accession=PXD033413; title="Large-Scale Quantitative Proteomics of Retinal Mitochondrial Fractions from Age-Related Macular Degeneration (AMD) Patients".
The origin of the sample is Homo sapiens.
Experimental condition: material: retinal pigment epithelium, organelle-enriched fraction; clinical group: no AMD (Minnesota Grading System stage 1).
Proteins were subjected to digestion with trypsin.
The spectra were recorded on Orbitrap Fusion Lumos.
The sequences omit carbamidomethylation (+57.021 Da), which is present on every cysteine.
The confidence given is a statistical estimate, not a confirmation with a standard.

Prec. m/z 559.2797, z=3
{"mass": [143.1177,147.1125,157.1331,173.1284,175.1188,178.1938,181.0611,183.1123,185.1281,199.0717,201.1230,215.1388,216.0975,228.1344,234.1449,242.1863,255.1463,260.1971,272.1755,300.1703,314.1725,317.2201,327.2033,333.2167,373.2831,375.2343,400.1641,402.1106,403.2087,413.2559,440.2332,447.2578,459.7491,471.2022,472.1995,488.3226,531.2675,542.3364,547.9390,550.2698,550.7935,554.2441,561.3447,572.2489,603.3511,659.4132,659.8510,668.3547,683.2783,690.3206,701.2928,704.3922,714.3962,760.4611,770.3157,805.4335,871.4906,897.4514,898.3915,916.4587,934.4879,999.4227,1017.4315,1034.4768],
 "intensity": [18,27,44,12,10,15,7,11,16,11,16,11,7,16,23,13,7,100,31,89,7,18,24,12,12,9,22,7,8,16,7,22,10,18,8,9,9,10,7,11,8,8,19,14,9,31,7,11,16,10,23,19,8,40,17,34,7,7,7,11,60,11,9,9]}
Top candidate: DFHATESQTVLNVSK
Match confidence: 99%
PTMs: none
Elemental formula: C72H114N20O26
Calculated mass: 1674.8213 Da
From protein: GRAM domain-containing protein 2B (GRAMD2B, Q96HH9)
Observed mass: 1674.817 Da
Explained peaks: y1 (147.11) | y2 (234.14) | int VLN (327.20) | y3 (333.22) | b3 (400.16) | y4 (447.26) | b4 (471.20) | y5-18 (542.34) | b5-18 (554.24) | b5 (572.25) | y6 (659.41) | b6-18 (683.28) | b6 (701.29) | y7 (760.46) | b7-18 (770.32) | y8-17 (871.49) | b9-18 (999.42) | b9 (1017.43)